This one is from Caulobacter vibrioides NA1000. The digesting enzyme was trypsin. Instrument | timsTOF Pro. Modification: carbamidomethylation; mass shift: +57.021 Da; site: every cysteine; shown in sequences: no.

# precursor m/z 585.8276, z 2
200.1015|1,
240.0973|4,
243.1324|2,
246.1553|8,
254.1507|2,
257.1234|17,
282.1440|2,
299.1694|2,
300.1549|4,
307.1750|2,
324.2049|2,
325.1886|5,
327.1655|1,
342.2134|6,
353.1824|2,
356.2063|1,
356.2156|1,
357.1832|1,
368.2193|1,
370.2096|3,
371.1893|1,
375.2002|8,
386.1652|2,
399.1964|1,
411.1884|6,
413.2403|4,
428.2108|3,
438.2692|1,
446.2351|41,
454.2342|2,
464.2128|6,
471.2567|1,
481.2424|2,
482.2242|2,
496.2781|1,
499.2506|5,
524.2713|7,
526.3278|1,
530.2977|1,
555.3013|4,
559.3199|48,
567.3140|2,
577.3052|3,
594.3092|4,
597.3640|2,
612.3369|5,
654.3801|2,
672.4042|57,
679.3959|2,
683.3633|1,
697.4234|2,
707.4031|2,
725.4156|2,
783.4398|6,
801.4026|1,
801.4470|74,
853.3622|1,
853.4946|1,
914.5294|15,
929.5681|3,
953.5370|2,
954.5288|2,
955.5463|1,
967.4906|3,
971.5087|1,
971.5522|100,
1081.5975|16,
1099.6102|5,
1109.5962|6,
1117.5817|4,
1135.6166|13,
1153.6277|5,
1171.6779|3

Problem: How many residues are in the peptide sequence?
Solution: 11 amino acid residues.

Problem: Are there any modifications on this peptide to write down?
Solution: None to report.

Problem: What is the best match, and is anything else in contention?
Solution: AQGLELIAEAR - high, 99%

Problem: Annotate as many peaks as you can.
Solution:
ion	m/z
b2	200.1015
b3-NH3	240.0973
int LE	243.1324
y2	246.1553
b3	257.1234
int GLE-H2O	282.1440
int QGL	299.1694
int GLE	300.1549
a4	342.2134
b4-NH3	353.1824
int LEL	356.2156
b4	370.2096
y3	375.2002
int GLEL	413.2403
int QGLE	428.2108
y4	446.2351
a5	471.2567
b5-H2O	481.2424
b5-NH3	482.2242
b5	499.2506
y5	559.3199
b6	612.3369
y6	672.4042
a7	697.4234
b7-H2O	707.4031
b7	725.4156
y7-H2O	783.4398
y7	801.4470
y8	914.5294
y9-H2O	953.5370
y9-NH3	954.5288
y9	971.5522
y10-H2O	1081.5975
y10	1099.6102

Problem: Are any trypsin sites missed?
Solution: The peptide contains none.

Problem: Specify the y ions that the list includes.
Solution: y2, y3, y4, y5, y6, y7, y8, y9 and y10.